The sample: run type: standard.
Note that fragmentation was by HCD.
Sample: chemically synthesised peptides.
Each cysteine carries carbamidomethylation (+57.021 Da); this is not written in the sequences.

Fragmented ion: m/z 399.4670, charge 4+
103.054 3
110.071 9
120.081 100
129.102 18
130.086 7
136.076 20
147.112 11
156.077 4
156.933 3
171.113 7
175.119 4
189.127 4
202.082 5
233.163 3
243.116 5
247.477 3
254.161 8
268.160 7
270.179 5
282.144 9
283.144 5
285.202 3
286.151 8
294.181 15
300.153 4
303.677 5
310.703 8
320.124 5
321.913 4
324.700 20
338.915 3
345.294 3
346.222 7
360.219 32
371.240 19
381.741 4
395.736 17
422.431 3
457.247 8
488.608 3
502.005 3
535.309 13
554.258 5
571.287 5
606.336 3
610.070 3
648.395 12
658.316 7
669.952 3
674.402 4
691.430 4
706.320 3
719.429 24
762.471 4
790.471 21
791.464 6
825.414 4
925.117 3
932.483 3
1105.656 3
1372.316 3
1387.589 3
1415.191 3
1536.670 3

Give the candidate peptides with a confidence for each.
AHRAVLAAFSNYFK [0.99]

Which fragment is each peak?
110.07 imm H; 120.08 imm F; 129.10 y(1)-H2O+; 130.09 y(1)-NH3+; 136.08 imm Y; 147.11 y(1)+; 171.11 internal AV; 202.08 internal SN; 268.16 b(5)++; 286.15 y(4)++; 294.18 y(2)+; 324.70 b(6)++; 360.22 b(7)++; 395.74 b(8)++; 457.25 y(3)+; 535.31 b(5)+; 554.26 y(4)-NH3+; 571.29 y(4)+; 648.40 b(6)+; 658.32 y(5)+; 719.43 b(7)+; 762.47 a(8)+; 790.47 b(8)+

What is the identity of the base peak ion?
m/z 120.081 = imm F; the immonium ion of phenylalanine.

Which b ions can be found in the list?
b5, b6, b7 and b8.

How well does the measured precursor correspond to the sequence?
A theoretical m/z of 399.4677 puts the error at -1.7 ppm.

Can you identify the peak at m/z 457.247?
The peak at m/z 457.247 is y(3)+: the last 3 residues (YFK), charge 1+.